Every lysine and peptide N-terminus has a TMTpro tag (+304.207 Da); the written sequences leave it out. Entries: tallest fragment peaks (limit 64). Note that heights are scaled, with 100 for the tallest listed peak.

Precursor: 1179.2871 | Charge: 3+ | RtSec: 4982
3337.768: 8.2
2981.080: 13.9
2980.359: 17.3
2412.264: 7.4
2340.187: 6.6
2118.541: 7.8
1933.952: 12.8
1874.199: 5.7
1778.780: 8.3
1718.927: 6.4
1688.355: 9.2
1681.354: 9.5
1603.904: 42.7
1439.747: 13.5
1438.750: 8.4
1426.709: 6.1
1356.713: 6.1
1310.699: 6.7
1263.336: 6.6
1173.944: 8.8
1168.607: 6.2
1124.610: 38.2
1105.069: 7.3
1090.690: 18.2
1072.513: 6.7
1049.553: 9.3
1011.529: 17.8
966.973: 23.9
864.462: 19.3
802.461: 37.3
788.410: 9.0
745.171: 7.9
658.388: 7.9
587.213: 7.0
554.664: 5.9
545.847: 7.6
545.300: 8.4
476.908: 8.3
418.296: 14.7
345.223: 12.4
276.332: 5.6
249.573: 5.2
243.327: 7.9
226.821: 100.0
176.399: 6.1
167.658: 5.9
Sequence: ITESEFLWQHNQDPMAVDKLAEGIR [99%]
Molecular formula: C145[13C]14H249N37[15N]4O47S | Calculated mass: 3534.8426 Da | Cleavages seen: 14 of 24 | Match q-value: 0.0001
Identified fragments: [(345.22, "y3+"), (418.30, "b1+"), (545.30, "y5+"), (545.85, "y7++"), (658.39, "y6+"), (788.41, "b10++"), (802.46, "y12++"), (864.46, "b5+"), (966.97, "b13++"), (1011.53, "b6+"), (1049.55, "y16++"), (1072.51, "b15-NH3++"), (1090.69, "y7+"), (1105.07, "y17-NH3++"), (1124.61, "b7+"), (1310.70, "b8+"), (1438.75, "b9+"), (1439.75, "b19++"), (1603.90, "y12+"), (1681.35, "b24++"), (1718.93, "y13+"), (2412.26, "y18+")]

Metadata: Digestion enzyme: trypsin. Spectrometer: Orbitrap Fusion Lumos.